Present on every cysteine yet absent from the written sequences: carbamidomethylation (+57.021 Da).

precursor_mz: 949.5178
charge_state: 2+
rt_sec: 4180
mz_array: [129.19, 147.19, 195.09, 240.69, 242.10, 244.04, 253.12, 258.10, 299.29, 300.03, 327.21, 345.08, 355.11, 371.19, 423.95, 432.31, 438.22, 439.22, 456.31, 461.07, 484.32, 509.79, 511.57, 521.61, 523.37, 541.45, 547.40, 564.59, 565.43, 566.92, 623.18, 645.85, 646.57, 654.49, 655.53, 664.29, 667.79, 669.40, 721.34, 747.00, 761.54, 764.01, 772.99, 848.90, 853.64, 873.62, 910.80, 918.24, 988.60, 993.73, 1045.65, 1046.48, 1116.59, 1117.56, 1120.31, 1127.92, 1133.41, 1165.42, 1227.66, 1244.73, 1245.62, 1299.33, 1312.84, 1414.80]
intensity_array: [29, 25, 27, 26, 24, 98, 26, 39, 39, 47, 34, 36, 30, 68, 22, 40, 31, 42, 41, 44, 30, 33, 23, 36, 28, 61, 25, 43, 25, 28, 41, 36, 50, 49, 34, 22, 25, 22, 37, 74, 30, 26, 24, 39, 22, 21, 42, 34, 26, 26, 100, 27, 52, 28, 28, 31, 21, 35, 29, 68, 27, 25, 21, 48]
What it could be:
1) LADALGLQAGDQVTLSTPK, probability 0.99
Formula: C82H140N22O29
Calculated mass: 1897.0157 Da
Explained intensity: 45%
Bonds covered: 14 of 18
Observed mass: 1897.021 Da
Identified fragments:
129.19 y1-H2O
147.19 y1
244.04 y2
300.03 b3
345.08 y3
371.19 b4
432.31 y4
484.32 b5
523.37 b6-H2O or y10^2
541.45 b6
623.18 y12^2
646.57 y6
654.49 b7
853.64 b9
873.62 y8
988.60 y9
1045.65 y10
1046.48 y10+i
1116.59 y11
1117.56 y11+i
1227.66 y12-NH3
1244.73 y12
1245.62 y12+i
1414.80 y14

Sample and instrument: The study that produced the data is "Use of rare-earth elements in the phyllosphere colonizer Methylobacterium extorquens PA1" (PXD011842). The sample under study is from Methylorubrum extorquens PA1. Sample conditions: strain: PA1; material: bacterial cells. The enzyme used for digestion was trypsin. For these measurements the instrument was Orbitrap Fusion and fragmentation was done by HCD. Expect fragment mass errors of up to 0.5 m/z.